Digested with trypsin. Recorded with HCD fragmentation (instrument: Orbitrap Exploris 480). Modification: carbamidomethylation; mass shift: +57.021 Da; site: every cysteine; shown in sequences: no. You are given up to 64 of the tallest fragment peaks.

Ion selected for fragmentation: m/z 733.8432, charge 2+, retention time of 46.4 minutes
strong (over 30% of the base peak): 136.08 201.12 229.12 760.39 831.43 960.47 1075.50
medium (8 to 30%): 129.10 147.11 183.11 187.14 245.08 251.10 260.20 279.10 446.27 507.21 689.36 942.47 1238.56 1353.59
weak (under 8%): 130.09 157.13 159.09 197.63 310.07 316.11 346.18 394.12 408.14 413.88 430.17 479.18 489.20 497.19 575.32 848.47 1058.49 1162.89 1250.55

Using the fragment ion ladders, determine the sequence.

The precursor is at m/z 733.8432, its charge is 2+, and its neutral mass is 1465.672 Da.

y series read C-terminus first; origin at water plus a proton (19.018):
y1 147.11: +128.09 = K
y2 260.20: +113.09 = L/I
y3 446.27: +186.07 = W
y4 575.32: +129.05 = E
y5 689.36: +114.04 = N
y6 760.39: +71.03 = A
y7 831.43: +71.04 = A
y8 960.47: +129.04 = E
y9 1075.50: +115.03 = D
y10 1238.56: +163.06 = Y
y11 1353.59: +115.03 = D
Gap from the last y ion to MH+: 113.09 = L/I

b series (read from the N-terminus; start 1.007, a proton):
b2 229.12: +228.11 = possibly D + L/I, or E + V, or M + P (order not shown)
b4 507.21: +278.09 = possibly D + Y, or F + M, or M + M(+15.99) (order not shown)

The peptide matched here is LDYDEAANEWLK; its mass is calculated as 1465.673 Da. Caveat: nothing in these steps tells L from I.

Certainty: very high, 99%
Interpreted peaks:
- y1-H2O, 129.10
- y1-NH3, 130.09
- imm(Y), 136.08
- y1, 147.11
- imm(W), 159.09
- a2, 201.12
- b2, 229.12
- internal DE, 245.08
- internal DY-CO, 251.10
- y2, 260.20
- internal DY, 279.10
- internal DEA, 316.11
- internal DYD, 394.12
- internal YDE, 408.14
- internal NEW, 430.17
- y3, 446.27
- internal YDEA, 479.18
- b4-H2O, 489.20
- b4, 507.21
- y4, 575.32
- y5, 689.36
- y6, 760.39
- y7, 831.43
- y8-H2O, 942.47
- y8, 960.47
- y9-NH3, 1058.49
- y9, 1075.50
- y10, 1238.56
- y11, 1353.59